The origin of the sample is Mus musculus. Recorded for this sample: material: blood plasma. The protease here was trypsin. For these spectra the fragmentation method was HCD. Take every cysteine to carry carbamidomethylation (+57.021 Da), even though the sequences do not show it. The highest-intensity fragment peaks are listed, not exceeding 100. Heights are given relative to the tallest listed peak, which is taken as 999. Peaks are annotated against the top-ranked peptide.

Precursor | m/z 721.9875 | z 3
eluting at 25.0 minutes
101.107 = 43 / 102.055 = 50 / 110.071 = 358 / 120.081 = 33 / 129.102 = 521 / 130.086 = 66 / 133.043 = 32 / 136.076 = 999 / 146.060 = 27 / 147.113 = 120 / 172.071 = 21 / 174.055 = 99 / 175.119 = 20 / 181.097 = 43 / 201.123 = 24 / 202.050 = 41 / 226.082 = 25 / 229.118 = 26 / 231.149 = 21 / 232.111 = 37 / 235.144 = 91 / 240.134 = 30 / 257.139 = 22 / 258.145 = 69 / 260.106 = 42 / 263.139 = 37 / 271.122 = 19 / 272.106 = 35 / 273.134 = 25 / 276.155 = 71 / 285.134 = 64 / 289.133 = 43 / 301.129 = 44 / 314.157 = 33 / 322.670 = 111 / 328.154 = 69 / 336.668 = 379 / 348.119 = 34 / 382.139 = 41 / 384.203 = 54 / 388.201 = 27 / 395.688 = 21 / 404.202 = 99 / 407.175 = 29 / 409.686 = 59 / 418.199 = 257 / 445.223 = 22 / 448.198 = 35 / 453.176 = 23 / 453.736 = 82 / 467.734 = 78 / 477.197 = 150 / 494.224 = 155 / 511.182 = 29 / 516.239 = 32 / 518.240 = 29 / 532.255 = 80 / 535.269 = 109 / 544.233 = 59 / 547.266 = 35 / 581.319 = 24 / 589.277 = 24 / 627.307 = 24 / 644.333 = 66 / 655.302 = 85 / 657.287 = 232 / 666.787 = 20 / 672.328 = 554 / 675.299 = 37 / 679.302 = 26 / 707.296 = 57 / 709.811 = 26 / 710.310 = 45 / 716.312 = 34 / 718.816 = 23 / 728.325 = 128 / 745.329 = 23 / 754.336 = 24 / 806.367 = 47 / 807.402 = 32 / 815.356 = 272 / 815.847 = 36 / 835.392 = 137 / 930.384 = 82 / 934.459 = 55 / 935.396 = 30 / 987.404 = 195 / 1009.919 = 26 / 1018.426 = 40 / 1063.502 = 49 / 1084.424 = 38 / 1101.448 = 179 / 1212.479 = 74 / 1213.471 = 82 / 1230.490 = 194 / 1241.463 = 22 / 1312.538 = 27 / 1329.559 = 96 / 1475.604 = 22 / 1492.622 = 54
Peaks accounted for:
a1	101.107
E immonium	102.055
H immonium	110.071
F immonium	120.081
y1-H2O	129.102
y1-NH3	130.086
C(cam) immonium	133.043
Y immonium	136.076
y1	147.113
internal NG	172.071
internal VE-CO	201.123
internal VE	229.118
internal CV-CO	232.111
internal YV-CO	235.144
internal FH-CO	257.139
y2-H2O	258.145
internal CV	260.106
internal YV	263.139
b2-H2O	271.122
b2-NH3	272.106
internal HY-CO	273.134
y2	276.155
internal FH	285.134
b2	289.133
internal HY	301.129
b5-NH3++	328.154
b5++	336.668
internal W(+31.99)E	348.119
internal YW(+31.99)	382.139
internal VFH	384.203
b3	388.201
internal CVF	407.175
b6-NH3++	409.686
b6++	418.199
internal FHY	448.198
internal AYW(+31.99)	453.176
b7++	467.734
y3-NH3	477.197
y3	494.224
internal YW(+31.99)E	511.182
b4-NH3	518.240
b8++	532.255
b4	535.269
internal CVFH	544.233
internal VFHY	547.266
b9++	589.277
a5	644.333
b5-NH3	655.302
y4	657.287
b11-NH3++	666.787
b5	672.328
b11++	675.299
b12-H2O++	709.811
y5-H2O	710.310
precursor-NH3+++	716.312
b12++	718.816
y5	728.325
b13-H2O++	745.329
b13++	754.336
a6	807.402
y6	815.356
b6	835.392
y7	930.384
b7	934.459
y8	987.404
y16-NH3++	1009.919
y16++	1018.426
b8	1063.502
y9-NH3	1084.424
y9	1101.448
y10-H2O	1212.479
y10-NH3	1213.471
y10	1230.490
y11-NH3	1312.538
y11	1329.559
y12-NH3	1475.604
y12	1492.622
Best match: KCVFHYVENGDSAYW(+31.99)EK (prob. 0.90)
Modified residues: dioxidation on W15 | Molecular formula: C97H134N24O31S | Calculated mass: 2162.9368 Da | Error: +1.8 ppm | Explained intensity: 89% | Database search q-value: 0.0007 | Measured neutral mass: 2162.941 Da | Residues the ladder does not order: none